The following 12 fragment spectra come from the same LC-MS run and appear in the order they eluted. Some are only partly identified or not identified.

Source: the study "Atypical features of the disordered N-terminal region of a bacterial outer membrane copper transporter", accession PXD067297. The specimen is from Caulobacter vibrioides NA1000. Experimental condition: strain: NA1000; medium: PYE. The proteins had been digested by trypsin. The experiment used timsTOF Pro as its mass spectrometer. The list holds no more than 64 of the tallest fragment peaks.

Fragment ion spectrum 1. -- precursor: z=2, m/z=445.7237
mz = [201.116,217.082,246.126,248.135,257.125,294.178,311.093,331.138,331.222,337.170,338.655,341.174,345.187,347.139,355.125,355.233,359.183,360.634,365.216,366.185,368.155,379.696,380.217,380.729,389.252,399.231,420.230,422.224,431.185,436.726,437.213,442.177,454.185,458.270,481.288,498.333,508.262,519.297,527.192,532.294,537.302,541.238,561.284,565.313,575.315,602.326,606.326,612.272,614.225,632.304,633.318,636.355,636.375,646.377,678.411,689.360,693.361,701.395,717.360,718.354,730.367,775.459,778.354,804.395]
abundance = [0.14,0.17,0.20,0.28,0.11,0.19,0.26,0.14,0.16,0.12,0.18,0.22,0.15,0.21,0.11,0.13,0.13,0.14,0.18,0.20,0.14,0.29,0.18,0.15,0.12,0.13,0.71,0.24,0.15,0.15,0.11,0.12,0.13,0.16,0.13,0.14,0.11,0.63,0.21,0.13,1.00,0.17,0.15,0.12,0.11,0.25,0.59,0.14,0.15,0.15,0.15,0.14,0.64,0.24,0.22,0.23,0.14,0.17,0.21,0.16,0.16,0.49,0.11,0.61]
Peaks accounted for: 420.23 y(3) +C[+57.0215]LK | 519.30 y(4) +V | 606.33 y(5) +S | 689.36 y(6) +T[-18.0106] | 345.19 y(6)²⁺ | 355.13 b(4)-NH3 | 454.19 b(5)-NH3 | 614.23 b(6)-NH3 | 257.13 a(3) | 436.73 parent-H2O²⁺ | 437.21 parent-NH3²⁺ | 347.14 int. SVC[+57.0215]
Likeliest peptide: SNT[-18.0106]SVC[+57.0215]LK (confidence 0.75); or S[-18.0106]NTSVC[+57.0215]LK (confidence 0.10)
From protein: phosphoserine transaminase (CCNA_03323, A0A0H3CCZ2)

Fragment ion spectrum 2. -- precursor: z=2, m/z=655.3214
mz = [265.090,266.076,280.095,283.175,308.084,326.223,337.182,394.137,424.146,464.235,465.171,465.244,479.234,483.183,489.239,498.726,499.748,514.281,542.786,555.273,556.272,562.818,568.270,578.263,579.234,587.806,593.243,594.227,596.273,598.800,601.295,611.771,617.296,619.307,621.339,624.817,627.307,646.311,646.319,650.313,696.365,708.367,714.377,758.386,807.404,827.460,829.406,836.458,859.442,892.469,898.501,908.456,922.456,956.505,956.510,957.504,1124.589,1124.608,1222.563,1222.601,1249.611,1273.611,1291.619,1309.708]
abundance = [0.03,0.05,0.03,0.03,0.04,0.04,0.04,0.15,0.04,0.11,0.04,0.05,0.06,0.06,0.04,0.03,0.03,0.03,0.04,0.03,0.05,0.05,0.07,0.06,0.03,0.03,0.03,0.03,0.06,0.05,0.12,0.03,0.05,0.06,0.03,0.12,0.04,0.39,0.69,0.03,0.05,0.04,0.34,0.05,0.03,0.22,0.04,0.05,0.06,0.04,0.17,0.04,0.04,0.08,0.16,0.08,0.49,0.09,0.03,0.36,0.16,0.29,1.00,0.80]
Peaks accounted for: 464.24 y(4) | 601.30 y(5) +H | 714.38 y(6) +L | 827.46 y(7) +I | 898.50 y(8) +A | 514.28 y(9)²⁺ +E | 542.79 y(10)²⁺ +G | 483.18 b(5) | 596.27 b(6) +I | 696.37 y(6)-H2O | 265.09 b(3)-H2O | 266.08 b(3)-NH3 | 394.14 b(4)-H2O | 465.17 b(5)-H2O | 578.26 b(6)-H2O | 568.27 a(6) | 646.32 parent-H2O²⁺
Likeliest peptide: N[-17.0265]QGEAILHSTEK (confidence 0.55); or NQ[-17.0265]GEAILHSTEK (confidence 0.20)

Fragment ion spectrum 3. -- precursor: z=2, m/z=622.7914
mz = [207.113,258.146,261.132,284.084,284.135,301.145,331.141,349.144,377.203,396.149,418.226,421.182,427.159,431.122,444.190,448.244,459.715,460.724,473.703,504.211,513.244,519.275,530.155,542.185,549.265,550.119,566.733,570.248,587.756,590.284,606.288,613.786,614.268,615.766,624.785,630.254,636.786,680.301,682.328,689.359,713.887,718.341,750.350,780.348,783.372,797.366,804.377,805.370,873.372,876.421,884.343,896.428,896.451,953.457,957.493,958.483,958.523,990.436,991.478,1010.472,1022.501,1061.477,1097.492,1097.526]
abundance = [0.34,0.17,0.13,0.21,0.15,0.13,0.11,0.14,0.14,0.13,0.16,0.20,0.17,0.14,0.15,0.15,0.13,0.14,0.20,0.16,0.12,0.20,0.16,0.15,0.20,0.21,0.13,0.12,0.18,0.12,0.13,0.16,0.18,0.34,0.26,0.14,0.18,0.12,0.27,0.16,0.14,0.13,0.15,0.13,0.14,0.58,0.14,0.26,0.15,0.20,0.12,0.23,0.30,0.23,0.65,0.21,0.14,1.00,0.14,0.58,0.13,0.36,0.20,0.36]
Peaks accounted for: 377.20 y(3) +TEK | 448.24 y(4) +A | 519.28 y(5) +A | 682.33 y(6) +Y | 797.37 y(7) +D | 896.43 y(8) +V | 953.46 y(9) +G | 1010.47 y(10) +G | 1097.53 y(11) +S | 549.27 y(11)²⁺ | 349.14 b(4) | 258.15 y(2)-H2O | 780.35 y(7)-NH3 | 331.14 b(4)-H2O | 207.11 a(2) | 613.79 parent-H2O²⁺ | 614.27 parent-NH3²⁺
Likeliest peptide: FSGGVDYAATEK (confidence 0.99)
Precursor mass error: -3.1 ppm | From protein: TonB-dependent receptor (CCNA_01859, A0A0H3C8C8) | Stretches of unproven order: T10-K12

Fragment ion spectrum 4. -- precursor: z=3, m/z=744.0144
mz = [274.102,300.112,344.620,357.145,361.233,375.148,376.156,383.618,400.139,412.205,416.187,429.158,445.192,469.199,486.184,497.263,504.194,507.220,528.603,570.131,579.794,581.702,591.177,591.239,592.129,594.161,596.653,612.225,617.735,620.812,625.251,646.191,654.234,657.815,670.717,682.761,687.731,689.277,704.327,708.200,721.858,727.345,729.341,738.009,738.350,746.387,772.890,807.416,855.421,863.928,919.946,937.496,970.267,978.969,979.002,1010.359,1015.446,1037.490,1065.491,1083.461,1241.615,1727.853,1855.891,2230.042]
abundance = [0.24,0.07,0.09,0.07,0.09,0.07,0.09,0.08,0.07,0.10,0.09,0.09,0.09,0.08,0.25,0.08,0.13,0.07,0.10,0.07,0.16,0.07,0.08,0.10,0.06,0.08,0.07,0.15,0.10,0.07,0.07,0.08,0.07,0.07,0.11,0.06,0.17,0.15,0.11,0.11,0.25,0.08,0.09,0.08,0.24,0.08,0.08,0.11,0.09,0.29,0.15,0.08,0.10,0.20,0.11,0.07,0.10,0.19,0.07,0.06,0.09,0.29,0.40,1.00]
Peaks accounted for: 412.21 y(6)²⁺ | 497.26 y(8)²⁺ +GL | 657.82 y(11)²⁺ +GTY | 721.86 y(12)²⁺ +Q | 863.93 y(16)²⁺ | 1855.89 y(17) +E | 978.97 y(18)²⁺ +T | 274.10 b(3) +TGD | 375.15 b(4) +T | 504.19 b(5) +E | 689.28 b(8) +GGA | 620.81 y(10)-NH3²⁺ | 855.42 y(16)-NH3²⁺ | 919.95 y(17)-NH3²⁺ | 357.15 b(4)-H2O | 486.18 b(5)-H2O | 738.01 parent-H2O³⁺ | 738.35 parent-NH3³⁺ | 2230.04 parent
Likeliest peptide: TGDTEGGAVQGTYGLNYGEK[+57.0215]R (confidence 0.35)

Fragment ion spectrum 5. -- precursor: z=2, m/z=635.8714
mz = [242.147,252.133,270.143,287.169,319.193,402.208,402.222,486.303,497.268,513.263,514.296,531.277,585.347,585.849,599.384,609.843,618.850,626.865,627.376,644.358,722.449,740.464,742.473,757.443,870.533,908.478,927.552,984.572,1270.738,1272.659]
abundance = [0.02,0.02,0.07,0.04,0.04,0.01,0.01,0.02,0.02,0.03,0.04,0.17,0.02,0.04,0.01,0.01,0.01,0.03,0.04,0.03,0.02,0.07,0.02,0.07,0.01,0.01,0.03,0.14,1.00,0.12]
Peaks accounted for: 319.19 y(3) +TAK | 531.28 y(5) +PD | 644.36 y(6) +I | 757.44 y(7) +I | 870.53 y(8) +I | 927.55 y(9) +G | 984.57 y(10) +G | 585.35 y(11)²⁺ +K[+57.0215] | 287.17 b(2) +TK[+57.0215] | 514.30 b(5) +GGI | 627.38 b(6) +I | 740.46 b(7) +I | 513.26 y(5)-H2O | 270.14 b(2)-NH3 | 497.27 b(5)-NH3 | 722.45 b(7)-H2O | 486.30 a(5) | 599.38 a(6) | 626.87 parent-H2O²⁺ | 1270.74 parent
Likeliest peptide: TK[+57.0215]GGIIIPDTAK (confidence 0.75)

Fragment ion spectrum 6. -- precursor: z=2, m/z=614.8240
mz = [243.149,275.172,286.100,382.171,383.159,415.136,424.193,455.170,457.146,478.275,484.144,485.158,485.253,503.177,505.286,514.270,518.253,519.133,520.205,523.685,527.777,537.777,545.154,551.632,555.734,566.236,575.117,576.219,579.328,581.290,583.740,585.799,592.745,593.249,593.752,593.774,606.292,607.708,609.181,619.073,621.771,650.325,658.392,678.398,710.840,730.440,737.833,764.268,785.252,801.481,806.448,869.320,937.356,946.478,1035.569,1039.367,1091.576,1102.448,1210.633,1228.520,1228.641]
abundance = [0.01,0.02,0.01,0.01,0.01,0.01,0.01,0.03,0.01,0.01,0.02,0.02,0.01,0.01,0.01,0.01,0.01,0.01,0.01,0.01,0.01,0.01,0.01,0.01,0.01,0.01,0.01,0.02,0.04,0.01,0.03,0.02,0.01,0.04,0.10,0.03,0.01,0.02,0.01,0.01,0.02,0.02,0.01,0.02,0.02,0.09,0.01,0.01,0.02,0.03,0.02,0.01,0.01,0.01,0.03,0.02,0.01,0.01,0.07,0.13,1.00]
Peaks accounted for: 478.28 y(3) +IW[+3.9949]R | 579.33 y(4) +T | 678.40 y(5) +V | 806.45 y(6) +Q | 1091.58 y(9) +GVE | 650.33 b(6) | 527.78 b(9)²⁺ +TIW[+3.9949] | 537.78 y(9)-NH3²⁺ | 1228.64 parent
Likeliest peptide: HGVEQVTIW[+3.9949]R (confidence 0.40)

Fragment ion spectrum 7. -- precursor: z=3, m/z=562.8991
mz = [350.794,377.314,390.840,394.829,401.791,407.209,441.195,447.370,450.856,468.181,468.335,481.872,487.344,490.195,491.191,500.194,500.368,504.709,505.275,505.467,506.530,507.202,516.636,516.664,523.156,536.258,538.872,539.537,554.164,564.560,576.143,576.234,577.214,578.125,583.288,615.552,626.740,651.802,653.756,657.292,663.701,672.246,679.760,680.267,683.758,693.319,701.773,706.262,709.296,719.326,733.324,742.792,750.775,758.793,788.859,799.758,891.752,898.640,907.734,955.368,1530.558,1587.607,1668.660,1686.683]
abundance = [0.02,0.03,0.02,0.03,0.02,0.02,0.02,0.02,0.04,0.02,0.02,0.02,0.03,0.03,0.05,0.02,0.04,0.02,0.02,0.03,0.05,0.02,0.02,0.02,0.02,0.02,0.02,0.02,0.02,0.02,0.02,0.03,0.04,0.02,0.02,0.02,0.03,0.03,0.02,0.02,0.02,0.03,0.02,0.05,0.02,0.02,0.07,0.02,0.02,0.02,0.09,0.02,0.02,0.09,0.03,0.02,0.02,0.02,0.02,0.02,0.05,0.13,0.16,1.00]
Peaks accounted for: 407.21 y(3) +MTR | 536.26 y(4) +E | 701.77 y(12)²⁺ | 468.18 y(12)³⁺ | 758.79 y(13)²⁺ +N | 1587.61 y(14) +A | 733.32 b(7) | 1686.68 parent
Likeliest peptide: VANPVVDMDGDEMTR plus a potassium ion in place of a proton (+37.956 Da), site not determined (confidence 0.40)

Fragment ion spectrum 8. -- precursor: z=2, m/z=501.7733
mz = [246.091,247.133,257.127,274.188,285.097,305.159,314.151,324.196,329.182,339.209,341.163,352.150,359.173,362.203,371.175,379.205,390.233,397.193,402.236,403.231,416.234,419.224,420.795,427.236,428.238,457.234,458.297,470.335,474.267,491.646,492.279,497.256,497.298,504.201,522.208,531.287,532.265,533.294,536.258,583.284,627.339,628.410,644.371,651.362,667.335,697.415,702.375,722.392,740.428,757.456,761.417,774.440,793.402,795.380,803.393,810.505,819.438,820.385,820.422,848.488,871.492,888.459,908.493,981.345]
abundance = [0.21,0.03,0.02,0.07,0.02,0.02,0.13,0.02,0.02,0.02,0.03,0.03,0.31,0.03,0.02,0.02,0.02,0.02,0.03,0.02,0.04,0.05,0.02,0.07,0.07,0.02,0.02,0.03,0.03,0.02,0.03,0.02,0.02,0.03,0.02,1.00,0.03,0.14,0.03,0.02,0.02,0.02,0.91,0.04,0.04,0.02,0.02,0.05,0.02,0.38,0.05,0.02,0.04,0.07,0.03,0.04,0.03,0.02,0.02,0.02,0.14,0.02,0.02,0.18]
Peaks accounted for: 274.19 y(2) +VR | 403.23 y(3) +E | 474.27 y(4) +A | 531.29 y(5) +G | 644.37 y(6) +L | 757.46 y(7) +L | 871.49 y(8) +N | 246.09 b(2) +MN | 359.17 b(3) +L | 627.34 y(6)-NH3 | 740.43 y(7)-NH3 | 341.16 b(3)-H2O | 583.28 b(6)-NH3
Likeliest peptide: MNLLGAEVR (confidence 0.99)
Precursor mass error: -0.8 ppm | From protein: Tryptophan synthase beta chain (trpB, P12290) | Stretches of unproven order: V8-R9

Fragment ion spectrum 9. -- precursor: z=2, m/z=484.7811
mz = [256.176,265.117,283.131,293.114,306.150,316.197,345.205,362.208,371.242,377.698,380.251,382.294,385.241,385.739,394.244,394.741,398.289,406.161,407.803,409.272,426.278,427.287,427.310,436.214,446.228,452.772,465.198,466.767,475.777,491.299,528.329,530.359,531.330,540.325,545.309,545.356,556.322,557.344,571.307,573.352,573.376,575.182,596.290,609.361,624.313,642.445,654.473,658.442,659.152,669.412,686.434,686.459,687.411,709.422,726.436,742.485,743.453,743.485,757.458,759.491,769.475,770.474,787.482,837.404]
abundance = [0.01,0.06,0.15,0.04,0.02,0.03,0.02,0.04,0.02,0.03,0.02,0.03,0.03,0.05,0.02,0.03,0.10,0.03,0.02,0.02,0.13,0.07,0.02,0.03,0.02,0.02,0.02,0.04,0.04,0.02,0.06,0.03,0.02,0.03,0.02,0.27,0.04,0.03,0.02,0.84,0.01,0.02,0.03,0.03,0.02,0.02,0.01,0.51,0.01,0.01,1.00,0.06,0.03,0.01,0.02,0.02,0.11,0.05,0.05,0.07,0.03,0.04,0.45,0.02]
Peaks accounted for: 283.13 y(2) +TY | 256.18 b(2) +RV | 426.28 b(4) +GL | 573.35 b(5) +F | 686.43 b(6) +L | 787.48 b(7) +T | 394.24 b(7)²⁺ | 265.12 y(2)-H2O | 556.32 b(5)-NH3 | 669.41 b(6)-NH3 | 769.48 b(7)-H2O | 385.24 b(7)-H2O²⁺ | 398.29 a(4) | 545.36 a(5) | 658.44 a(6) | 759.49 a(7) | 475.78 parent-H2O²⁺ | 362.21 int. FLT
Likeliest peptide: RVGLFLTY (confidence 0.95)
Precursor mass error: -1.5 ppm | From protein: Beta-barrel porin type 2 (CCNA_00162, A0A0H3C3X1) | Stretches of unproven order: R1-V2, G3-L4

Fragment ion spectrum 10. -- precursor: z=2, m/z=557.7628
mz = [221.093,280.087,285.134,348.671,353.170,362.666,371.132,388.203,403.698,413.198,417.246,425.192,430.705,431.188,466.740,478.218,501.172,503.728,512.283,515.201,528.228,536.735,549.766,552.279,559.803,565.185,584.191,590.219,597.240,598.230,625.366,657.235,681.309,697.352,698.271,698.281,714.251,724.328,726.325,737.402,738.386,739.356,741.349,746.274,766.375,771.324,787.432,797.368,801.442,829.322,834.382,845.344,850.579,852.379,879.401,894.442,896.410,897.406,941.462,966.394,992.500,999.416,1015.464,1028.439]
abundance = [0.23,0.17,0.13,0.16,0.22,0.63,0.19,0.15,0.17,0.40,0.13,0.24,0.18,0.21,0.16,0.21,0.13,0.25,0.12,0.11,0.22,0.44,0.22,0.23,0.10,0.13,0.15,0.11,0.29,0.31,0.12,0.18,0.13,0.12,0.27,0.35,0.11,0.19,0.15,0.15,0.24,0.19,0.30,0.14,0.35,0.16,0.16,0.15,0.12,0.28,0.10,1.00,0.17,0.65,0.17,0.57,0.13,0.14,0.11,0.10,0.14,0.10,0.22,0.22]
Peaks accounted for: 221.09 y(2) +MA | 597.24 y(5) +PE[+21.9819]Q | 698.28 y(6) +T | 845.34 y(7) +F | 1015.46 y(9) +GL | 417.25 b(4) | 766.38 b(7) +TPE[+21.9819] | 894.44 b(8) +Q | 738.39 a(7)
Likeliest peptide: VGLFTPEQMA + a sodium ion in place of a proton (+21.982 Da) (site open) (confidence 0.90)
From protein: 3-hydroxydecanoyl-[acyl-carrier-protein] dehydratase (fabA, B8GVZ8)

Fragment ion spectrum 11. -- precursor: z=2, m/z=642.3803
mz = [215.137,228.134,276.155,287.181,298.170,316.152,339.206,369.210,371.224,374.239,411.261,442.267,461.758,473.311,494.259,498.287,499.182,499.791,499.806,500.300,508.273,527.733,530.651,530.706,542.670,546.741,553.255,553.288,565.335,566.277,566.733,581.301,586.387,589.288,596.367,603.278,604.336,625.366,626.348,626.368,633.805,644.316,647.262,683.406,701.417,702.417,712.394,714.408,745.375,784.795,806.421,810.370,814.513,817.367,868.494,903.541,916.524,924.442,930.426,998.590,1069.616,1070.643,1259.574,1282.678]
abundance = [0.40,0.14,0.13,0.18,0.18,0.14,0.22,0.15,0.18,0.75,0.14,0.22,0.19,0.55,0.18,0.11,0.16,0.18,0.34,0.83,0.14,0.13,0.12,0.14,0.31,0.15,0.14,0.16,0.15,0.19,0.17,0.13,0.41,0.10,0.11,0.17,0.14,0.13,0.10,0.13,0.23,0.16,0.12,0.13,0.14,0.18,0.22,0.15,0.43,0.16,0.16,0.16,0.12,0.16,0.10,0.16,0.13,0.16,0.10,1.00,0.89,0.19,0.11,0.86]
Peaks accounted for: 374.24 y(3) +GK[+57.0215]I | 473.31 y(4) +V | 586.39 y(5) +L | 701.42 y(6) +D | 814.51 y(7) +L | 998.59 y(9) +PS | 499.79 y(9)²⁺ | 1069.62 y(10) +A | 215.14 b(2) +TL | 683.41 y(6)-H2O | 442.27 y(8)-H2O²⁺ | 565.34 b(6)-H2O | 316.15 int. SLD | 369.21 int. LAPS
Likeliest peptide: TLAPSLDLVGK[+57.0215]I (confidence 0.70)

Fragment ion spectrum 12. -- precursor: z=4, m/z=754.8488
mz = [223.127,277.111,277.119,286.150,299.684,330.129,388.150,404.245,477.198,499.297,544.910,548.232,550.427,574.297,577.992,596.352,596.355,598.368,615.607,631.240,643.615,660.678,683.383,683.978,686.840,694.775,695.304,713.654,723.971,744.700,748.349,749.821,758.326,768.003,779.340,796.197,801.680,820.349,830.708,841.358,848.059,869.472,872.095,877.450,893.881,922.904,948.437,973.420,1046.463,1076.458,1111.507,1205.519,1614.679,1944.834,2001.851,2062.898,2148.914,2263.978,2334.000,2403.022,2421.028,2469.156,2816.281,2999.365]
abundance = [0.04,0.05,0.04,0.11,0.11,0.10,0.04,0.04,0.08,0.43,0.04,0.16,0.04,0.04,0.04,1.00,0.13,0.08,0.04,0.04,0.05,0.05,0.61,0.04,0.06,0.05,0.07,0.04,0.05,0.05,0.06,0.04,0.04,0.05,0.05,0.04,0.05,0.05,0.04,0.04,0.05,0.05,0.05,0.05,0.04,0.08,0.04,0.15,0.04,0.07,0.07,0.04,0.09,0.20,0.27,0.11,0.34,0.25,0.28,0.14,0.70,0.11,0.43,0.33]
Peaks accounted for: 499.30 y(5) | 596.35 y(6) +P | 683.38 y(7) +S | 2469.16 y(24) | 2816.28 y(27) +EFA | 330.13 b(3) +AEE | 477.20 b(4) +F | 548.23 b(5) +A | 695.30 b(6) +F | 1944.83 b(18) | 2001.85 b(19) +G | 2148.91 b(20) +F | 2334.00 b(22) +NA | 2421.03 b(23) +S | 286.15 y(3)-NH3 | 2403.02 b(23)-H2O | 277.12 int. EF
Likeliest peptide: AEEFAFNPSQDLATGNLTGFNASPPVAGR, carrying a calcium ion in place of two protons (+37.947 Da) at an undetermined site (confidence 0.40)